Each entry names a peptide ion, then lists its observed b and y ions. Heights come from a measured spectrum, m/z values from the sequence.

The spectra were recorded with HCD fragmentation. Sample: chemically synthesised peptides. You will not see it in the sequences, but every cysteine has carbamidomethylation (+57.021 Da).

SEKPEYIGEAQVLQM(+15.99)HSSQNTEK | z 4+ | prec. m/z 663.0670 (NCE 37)
• 147.113=34 y1
• 173.092=5 b3^2+
• 217.082=17 b2
• 276.155=13 y2
• 345.177=6 b3
• 353.672=18 y6^2+
• 367.671=5 b6^2+
• 377.203=15 y3
• 465.717=13 y8^2+
• 473.230=13 y12^3+
• 491.246=21 y4
• 539.235=13 y9^2+
• 571.272=32 b5
• 603.264=11 y10^2+
• 619.305=7 y5
• 659.806=45 y11^2+
• 706.337=44 y6
• 709.341=39 y12^2+
• 734.336=100 b6
• 773.370=9 y13^2+
• 793.369=50 y7
• 808.888=13 y14^2+
• 847.420=20 b7
• 901.921=17 y16^2+
• 904.441=20 b8
• 930.428=45 y8
• 1033.484=16 b9
• 1077.463=10 y9
• 1205.521=8 y10
• 1318.606=12 y11

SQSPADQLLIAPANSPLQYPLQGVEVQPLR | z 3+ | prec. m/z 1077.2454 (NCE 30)
• 175.119=11 y1
• 216.098=7 b2
• 303.130=3 b3
• 385.256=38 y3
• 513.314=19 y4
• 612.383=6 y5
• 618.359=16 y11^2+
• 699.891=9 y12^2+
• 714.305=6 b7
• 741.425=17 y6
• 827.389=12 b8
• 840.494=8 y7
• 868.988=9 y15^2+
• 897.515=41 y8
• 940.473=20 b9
• 1025.574=14 y9
• 1053.557=48 b10
• 1053.571=48 y19^2+
• 1089.089=32 y20^2+
• 1124.595=14 b11
• 1138.658=6 y10
• 1235.711=100 y11
• 1398.774=27 y12
• 1526.833=4 y13
• 1736.969=3 y15

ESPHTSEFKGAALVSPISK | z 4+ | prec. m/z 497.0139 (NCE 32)
• 147.113=20 y1
• 222.644=46 y4^2+
• 234.145=71 y2
• 266.160=23 y5^2+
• 347.229=26 y3
• 444.282=95 y4
• 531.314=100 y5
• 552.241=5 b5
• 621.791=13 b12^2+
• 630.382=23 y6
• 678.333=13 b13^2+
• 767.927=7 y15^2+
• 771.383=3 b15^2+
• 915.384=17 b8
• 942.562=5 y10
• 1043.479=6 b9